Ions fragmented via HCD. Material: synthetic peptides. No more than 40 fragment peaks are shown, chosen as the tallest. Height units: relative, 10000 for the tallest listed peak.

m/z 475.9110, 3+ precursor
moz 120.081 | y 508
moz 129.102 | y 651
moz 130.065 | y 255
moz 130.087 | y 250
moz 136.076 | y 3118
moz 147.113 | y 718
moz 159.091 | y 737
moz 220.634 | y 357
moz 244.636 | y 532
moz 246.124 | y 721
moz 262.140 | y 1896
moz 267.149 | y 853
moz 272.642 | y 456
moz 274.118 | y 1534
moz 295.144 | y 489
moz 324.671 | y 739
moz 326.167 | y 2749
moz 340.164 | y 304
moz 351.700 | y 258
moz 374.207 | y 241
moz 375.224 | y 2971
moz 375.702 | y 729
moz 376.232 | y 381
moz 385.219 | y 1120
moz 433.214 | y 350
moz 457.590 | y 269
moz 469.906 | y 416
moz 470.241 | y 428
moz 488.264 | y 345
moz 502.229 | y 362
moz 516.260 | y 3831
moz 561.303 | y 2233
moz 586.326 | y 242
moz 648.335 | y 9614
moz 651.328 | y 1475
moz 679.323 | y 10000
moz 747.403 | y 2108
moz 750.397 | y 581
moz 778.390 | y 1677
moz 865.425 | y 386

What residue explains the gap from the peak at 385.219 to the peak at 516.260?
The distance between the peaks is 131.041, which fits the residue mass of methionine (M), 131.040.

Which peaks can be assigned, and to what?
y1-H2O = 129.10; y1-NH3 = 130.09; immonium Y = 136.08; y1 = 147.11; immonium W = 159.09; int. SW-CO = 246.12; y2 = 262.14; y4-NH3^2 = 272.64; int. SW = 274.12; y5^2 = 324.67; b5^2 = 340.16; y6^2 = 374.21; y3 = 375.22; b3 = 385.22; b7^2 = 433.21; precursor-H2O^3 = 469.91; precursor-H2O^3 iso1 = 470.24; a4 = 488.26; int. SWLD = 502.23; b4 = 516.26; y4 = 561.30; y5 = 648.34; a5 = 651.33; b5 = 679.32; y6 = 747.40; a6 = 750.40; b6 = 778.39; b7 = 865.43

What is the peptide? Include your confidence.
IRDMYVSWLDK
Probability: 99%

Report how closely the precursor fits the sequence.
Error -0.7 ppm vs. calculated m/z 475.9114.

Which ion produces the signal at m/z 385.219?
m/z 385.219 is identified as b3, representing the first 3 residues (IRD), charge 1+.

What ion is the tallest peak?
The ion observed at m/z 679.323 is b5. It represents the first 5 residues (IRDMY), charge 1+.

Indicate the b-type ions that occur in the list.
b3, b4, b5, b6 and b7.